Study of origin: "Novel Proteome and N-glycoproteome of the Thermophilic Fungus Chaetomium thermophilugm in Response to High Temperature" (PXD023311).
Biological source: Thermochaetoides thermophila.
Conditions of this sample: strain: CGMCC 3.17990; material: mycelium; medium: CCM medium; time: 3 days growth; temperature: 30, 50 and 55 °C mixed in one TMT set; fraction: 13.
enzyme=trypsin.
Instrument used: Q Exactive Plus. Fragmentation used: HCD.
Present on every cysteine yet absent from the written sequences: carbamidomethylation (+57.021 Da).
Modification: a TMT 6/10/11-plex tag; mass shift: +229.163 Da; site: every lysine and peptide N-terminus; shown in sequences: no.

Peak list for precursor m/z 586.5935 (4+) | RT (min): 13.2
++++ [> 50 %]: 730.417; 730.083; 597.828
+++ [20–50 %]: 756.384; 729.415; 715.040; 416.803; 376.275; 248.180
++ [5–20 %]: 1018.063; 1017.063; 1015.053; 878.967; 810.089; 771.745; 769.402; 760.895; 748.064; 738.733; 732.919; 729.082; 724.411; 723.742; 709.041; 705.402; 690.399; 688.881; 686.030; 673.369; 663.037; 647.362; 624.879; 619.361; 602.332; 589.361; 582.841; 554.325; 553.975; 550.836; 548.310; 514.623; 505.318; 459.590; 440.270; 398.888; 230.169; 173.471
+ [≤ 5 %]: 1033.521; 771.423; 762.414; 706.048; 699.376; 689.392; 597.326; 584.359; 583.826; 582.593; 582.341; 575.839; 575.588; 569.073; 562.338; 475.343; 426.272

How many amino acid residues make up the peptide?
Residue count: 12.

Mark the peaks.
y1 +K (376.275); y3^2 +VK (416.803); y6^2 +TED (589.361); y7^2 +A (624.879); y9^2 +SE (732.919); y11^2 +YE (878.967); b3^2 +KYE (440.270); b5^2 +SE (548.310); b6^2 +A (583.826); b9^2 +TED (756.384); y9-NH3^2 (724.411); p-NH3^4 (582.341); intact tag (230.169); p-NH3^4 isotope (582.593); p-NH3^4 2nd isotope (582.841)

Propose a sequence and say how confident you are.
- KYESEATEDVKK (0.99)

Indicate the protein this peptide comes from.
Phosphoenolpyruvate carboxykinase (ATP) (CTHT_0044390, G0S935, Chaetomium thermophilum), residues 578 to 589.